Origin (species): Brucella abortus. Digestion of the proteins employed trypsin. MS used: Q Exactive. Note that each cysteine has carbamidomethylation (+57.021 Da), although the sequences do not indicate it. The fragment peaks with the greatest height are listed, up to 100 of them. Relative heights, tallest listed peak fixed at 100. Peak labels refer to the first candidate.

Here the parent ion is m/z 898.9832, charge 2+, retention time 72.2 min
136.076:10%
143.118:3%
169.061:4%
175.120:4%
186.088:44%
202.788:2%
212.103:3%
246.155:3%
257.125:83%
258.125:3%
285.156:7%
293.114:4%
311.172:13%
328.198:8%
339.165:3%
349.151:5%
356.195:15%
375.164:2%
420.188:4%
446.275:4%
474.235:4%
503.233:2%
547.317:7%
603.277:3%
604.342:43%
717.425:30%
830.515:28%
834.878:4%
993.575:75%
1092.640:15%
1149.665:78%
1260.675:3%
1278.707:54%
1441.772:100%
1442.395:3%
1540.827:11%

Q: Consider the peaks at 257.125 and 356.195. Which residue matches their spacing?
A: For a gap of 99.070, the match is valine (V), with residue mass 99.068.

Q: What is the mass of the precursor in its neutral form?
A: 1795.952 Da = 2 × (m/z − 1.00728).

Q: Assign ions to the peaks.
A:
- y(1) +R, 175.120
- y(2) +A, 246.155
- y(4) +SI, 446.275
- y(5) +T, 547.317
- y(6) +G, 604.342
- y(7) +L, 717.425
- y(8) +L, 830.515
- y(9) +Y, 993.575
- y(10) +V, 1092.640
- y(11) +G, 1149.665
- y(12) +E, 1278.707
- y(13) +Y, 1441.772
- y(14) +V, 1540.827
- b(2) +AN, 186.088
- b(3) +A, 257.125
- b(4) +V, 356.195
- b(2)-NH3, 169.061
- b(4)-NH3, 339.165
- a(4), 328.198
- NAV internal, 285.156
- YE internal, 293.114
- immonium Y, 136.076

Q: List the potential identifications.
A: ANAVYEGVYLLGTSIAR
How sure: 0.99

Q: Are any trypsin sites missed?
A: Zero missed sites.

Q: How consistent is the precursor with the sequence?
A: Computed m/z 898.9807, giving +2.8 ppm error.

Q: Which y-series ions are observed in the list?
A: y1, y2, y4, y5, y6, y7, y8, y9, y10, y11, y12, y13 and y14.